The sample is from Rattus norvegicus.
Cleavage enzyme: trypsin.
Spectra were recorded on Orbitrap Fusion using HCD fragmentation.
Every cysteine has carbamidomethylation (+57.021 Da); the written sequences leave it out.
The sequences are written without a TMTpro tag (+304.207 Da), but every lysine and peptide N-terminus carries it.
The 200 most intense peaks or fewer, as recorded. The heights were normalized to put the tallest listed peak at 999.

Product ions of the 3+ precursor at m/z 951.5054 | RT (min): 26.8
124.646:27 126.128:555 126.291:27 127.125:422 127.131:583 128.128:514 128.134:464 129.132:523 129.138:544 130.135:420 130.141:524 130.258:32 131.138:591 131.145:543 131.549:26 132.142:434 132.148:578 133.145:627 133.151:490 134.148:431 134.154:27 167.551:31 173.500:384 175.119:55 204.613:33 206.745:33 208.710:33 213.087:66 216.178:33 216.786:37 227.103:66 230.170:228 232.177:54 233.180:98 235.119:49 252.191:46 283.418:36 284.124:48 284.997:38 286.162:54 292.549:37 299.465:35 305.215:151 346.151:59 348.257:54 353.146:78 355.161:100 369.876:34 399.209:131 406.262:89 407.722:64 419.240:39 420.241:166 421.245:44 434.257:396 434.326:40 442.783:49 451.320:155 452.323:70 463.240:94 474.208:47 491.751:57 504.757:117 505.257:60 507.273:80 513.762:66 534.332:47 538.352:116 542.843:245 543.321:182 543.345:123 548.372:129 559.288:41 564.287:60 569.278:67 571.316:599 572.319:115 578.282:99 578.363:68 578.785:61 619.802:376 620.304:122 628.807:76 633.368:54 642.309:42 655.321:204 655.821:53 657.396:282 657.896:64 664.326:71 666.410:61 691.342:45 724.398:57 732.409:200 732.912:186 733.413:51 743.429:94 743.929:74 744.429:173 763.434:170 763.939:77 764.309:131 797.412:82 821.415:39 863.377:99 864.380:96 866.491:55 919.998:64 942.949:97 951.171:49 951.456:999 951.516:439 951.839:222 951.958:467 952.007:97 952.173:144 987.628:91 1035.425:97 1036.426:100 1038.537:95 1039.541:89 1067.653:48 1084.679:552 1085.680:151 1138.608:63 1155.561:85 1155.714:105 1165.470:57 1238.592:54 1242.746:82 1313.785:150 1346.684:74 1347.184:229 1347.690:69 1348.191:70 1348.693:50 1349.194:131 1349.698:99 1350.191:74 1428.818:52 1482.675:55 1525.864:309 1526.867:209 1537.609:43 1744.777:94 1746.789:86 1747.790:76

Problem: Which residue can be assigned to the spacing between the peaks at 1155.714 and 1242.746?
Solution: The separation is 87.032, consistent with serine (S) at residue mass 87.032.

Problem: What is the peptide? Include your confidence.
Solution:
- EHPEQTETAPDASAPPSVRPK (prob. 0.99)

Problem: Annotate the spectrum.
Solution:
reporter	126.128
reporter	127.125
reporter	127.131
reporter	128.128
reporter	128.134
reporter	129.132
reporter	129.138
reporter	130.135
reporter	130.141
reporter	131.138
reporter	131.145
reporter	132.142
reporter	132.148
reporter	133.145
reporter	133.151
reporter	134.148
reporter	134.154
internal-PD	213.087
internal-PE	227.103
internal-HP	235.119
internal-APD	284.124
b_2^2	286.162
intact tag	305.215
internal-PEQ	355.161
b_4^2	399.209
a_1	406.262
b_1	434.257
y_1	451.320
y_1 isotope	452.323
b_5^2	463.240
b_6-18^2	504.757
b_6-18^2 isotope	505.257
b_6^2	513.762
y_7-17^2	534.332
y_7^2	542.843
a_2	543.321
y_7^2 isotope	543.345
y_2	548.372
b_7-18^2	569.278
b_2	571.316
b_2 isotope	572.319
b_7^2	578.282
y_8^2	578.363
b_7^2 isotope	578.785
b_8-18^2	619.802
b_8-18^2 isotope	620.304
b_8^2	628.807
b_9-18^2	655.321
b_9-18^2 isotope	655.821
y_10^2	657.396
y_10^2 isotope	657.896
b_9^2	664.326
y_12^2	763.434
y_12^2 isotope	763.939
b_4	797.412
y_6	987.628
y_7-17	1067.653
y_7	1084.679
y_7 isotope	1085.680
b_7	1155.561
y_8	1155.714
b_8-18	1238.592
y_9	1242.746
y_10	1313.785
y_11	1428.818
y_12	1525.864
y_12 isotope	1526.867

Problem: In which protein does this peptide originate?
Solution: (E3-independent) E2 ubiquitin-conjugating enzyme (Ube2o, A0A8I6A0W6), residues 1214 to 1234.

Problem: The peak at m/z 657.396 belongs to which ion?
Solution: m/z 657.396 = y_10^2; the last 10 residues (ASAPPSVRPK), charge 2+.

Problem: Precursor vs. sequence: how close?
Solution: Since the calculated m/z is 951.5060, the error works out to -0.6 ppm.